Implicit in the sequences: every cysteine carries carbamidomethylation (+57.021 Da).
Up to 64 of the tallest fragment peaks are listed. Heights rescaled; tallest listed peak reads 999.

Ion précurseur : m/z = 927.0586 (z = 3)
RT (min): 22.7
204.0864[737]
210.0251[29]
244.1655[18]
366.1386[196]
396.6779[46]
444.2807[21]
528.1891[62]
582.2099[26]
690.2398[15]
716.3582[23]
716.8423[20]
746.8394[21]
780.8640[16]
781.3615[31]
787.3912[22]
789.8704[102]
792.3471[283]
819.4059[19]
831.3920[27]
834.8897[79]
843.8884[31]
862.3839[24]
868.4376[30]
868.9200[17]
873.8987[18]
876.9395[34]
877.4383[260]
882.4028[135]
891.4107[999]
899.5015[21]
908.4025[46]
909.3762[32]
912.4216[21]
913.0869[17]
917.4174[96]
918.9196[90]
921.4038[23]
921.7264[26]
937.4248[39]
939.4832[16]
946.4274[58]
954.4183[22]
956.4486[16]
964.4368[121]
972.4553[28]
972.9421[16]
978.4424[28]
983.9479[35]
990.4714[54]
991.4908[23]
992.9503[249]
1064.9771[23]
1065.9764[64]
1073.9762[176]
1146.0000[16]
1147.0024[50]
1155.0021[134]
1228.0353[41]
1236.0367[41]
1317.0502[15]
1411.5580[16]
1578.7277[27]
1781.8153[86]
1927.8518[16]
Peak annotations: oxonium HexNAc = 204.0864, oxonium HexHexNAc = 366.1386, y6^2+ = 396.6779, oxonium Hex2HexNAc = 528.1891, y4 = 582.2099, y12-17^2+ = 716.8423, b7 = 787.3912, Y0^2+ = 789.8704, y6 = 792.3471, y7 = 891.4107, Y1+Fuc^2+ = 964.4368, y8 = 978.4424, Y2^2+ = 992.9503, Y2+Fuc^2+ = 1065.9764, Y3^2+ = 1073.9762, Y4^2+ = 1155.0021, Y5^2+ = 1236.0367, Y0 = 1578.7277, Y1 = 1781.8153, Y1+Fuc = 1927.8518
Rank 1: ETKN[Glycan:HexNAc2Hex4Fuc1]QSVPLSCCR, probability 90%
Elemental formula: C108H183N23O57S2
Calculated monoisotopic mass: 2778.1570 Da
Error: -1.1 ppm
Bonds covered: 4 of 12
Species: Homo sapiens

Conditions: Species: Homo sapiens. The enzyme used for digestion was trypsin. Recorded with HCD fragmentation (instrument: Q Exactive).